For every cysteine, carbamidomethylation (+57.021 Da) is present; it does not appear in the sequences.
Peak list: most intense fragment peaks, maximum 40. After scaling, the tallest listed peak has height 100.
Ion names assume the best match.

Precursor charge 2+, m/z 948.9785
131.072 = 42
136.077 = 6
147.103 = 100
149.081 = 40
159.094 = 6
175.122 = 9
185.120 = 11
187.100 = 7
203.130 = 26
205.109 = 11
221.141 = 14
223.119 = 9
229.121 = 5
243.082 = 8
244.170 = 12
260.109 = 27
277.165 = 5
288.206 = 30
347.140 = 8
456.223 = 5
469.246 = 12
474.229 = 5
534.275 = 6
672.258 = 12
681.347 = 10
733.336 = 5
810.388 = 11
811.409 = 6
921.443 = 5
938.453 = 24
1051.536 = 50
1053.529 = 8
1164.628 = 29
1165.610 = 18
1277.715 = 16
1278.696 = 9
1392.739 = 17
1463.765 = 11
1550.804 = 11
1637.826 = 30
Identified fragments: y1 175.122, y2 288.206, y4 534.275, y5 681.347, y6 810.388, y7 938.453, y8 1051.536, y9 1164.628, y10 1277.715, y11 1392.739, y12 1463.765, y13 1550.804, y14 1637.826, b2 260.109, b3 347.140, b7 733.336, b2-NH3 243.082, internal-DL 229.121
Peptide call: MQSSADLIIQEFMDLR
Certainty: firm, 99%
Calculated monoisotopic mass: 1895.9121 Da
Error: +16.0 ppm
Intensity explained: 46%
Bond coverage: 13 of 15
Protein match: Dystonin (DST, Q03001)
Organism: Homo sapiens

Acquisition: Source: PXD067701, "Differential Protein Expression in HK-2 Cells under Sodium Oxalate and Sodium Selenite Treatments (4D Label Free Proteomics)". Source species: Homo sapiens. Sample details: strain: HK-2; material: cells. Protease: trypsin. Run on Q Exactive, fragmented with HCD.